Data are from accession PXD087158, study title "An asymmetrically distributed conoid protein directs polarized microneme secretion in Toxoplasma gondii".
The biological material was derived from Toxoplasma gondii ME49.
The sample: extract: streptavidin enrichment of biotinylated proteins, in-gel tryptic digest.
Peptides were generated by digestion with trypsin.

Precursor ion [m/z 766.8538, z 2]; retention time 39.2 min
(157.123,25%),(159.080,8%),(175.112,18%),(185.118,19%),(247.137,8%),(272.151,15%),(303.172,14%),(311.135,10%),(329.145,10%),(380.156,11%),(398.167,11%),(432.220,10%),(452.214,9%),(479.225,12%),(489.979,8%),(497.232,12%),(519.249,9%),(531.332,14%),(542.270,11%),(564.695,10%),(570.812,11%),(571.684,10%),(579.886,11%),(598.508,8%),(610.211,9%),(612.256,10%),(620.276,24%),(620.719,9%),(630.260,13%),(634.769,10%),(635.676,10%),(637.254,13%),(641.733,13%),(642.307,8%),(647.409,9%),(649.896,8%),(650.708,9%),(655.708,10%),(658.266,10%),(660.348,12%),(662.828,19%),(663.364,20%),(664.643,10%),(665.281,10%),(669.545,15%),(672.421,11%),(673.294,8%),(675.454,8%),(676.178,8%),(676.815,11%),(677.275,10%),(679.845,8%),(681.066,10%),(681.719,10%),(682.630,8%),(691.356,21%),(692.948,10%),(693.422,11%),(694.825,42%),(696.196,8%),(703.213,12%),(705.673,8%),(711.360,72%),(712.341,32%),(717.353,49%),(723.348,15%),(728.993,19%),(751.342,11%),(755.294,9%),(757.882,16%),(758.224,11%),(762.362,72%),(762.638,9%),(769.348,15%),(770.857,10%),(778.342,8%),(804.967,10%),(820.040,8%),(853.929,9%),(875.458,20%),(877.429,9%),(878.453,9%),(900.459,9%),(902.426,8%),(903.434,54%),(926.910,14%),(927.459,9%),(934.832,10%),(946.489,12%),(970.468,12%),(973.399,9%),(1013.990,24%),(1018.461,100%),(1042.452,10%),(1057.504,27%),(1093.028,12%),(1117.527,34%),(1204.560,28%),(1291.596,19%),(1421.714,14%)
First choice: SGPSSVDWGEVEQR
Est. probability: 0.99
Other candidates: none
Formula: C64H97N19O25; Calculated mass: 1531.6903 Da; Precursor error: +1.8 ppm; Matched intensity: 26%; Cleavages seen: 8 of 13; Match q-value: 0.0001; Protein match: Uncharacterized protein (TGME49_250820, A0A125YIE5); Protein positions: 279-292; Measured neutral mass: 1531.693 Da
Fragment assignments: 311.135 [b4-H2O] | 329.145 [b4] | 398.167 [b5-H2O] | 432.220 [y3] | 452.214 [y7²⁺] | 497.232 [b6-H2O] | 612.256 [b7-H2O] | 694.825 [y12²⁺] | 717.353 [y6] | 903.434 [y7] | 1018.461 [y8] | 1117.527 [y9] | 1204.560 [y10] | 1291.596 [y11]